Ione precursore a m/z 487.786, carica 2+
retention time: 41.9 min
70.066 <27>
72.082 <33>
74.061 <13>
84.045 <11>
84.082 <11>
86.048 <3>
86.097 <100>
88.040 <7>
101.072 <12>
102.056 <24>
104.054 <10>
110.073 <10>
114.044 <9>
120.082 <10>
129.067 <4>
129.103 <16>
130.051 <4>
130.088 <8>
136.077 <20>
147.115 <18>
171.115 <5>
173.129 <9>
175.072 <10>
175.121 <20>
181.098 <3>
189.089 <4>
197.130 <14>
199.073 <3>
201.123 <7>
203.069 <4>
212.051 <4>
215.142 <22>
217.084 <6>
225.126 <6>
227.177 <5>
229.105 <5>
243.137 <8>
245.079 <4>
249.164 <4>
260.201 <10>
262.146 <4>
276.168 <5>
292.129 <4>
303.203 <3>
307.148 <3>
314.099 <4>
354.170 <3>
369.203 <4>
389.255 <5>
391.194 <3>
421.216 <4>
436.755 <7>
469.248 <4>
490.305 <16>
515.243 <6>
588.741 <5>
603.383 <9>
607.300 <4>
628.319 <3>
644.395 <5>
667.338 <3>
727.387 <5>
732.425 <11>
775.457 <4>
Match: ELEITLTR, almost certain
Chemical formula: C42H75N11O15; Monoisotopic mass: 973.5444 Da; Share of listed intensity explained: 40%; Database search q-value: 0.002; Organism: Homo sapiens; Order not shown by the fragments: E1-L2
Labelled peaks: y_1 +R at 175.121, y_2 +T at 276.168, y_3 +L at 389.255, y_4 +T at 490.305, y_5 +I at 603.383, y_6 +E at 732.425, b_2 +EL at 243.137, b_2-H2O at 225.126, b_3-H2O at 354.170, a_1 at 102.056, a_2 at 215.142, Imm-T at 74.061, Imm-E-H2O at 84.045, Imm-L/I at 86.097

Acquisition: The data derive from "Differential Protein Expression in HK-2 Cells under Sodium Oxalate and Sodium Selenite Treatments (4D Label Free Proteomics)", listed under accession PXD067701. Biological source: Homo sapiens. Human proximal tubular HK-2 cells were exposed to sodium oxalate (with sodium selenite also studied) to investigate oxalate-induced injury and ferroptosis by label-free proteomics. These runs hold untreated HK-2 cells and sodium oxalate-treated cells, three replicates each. The sample: strain: HK-2; material: cells. Enzymatic digestion was performed using trypsin. MS2 spectra: HCD, acquired on Q Exactive.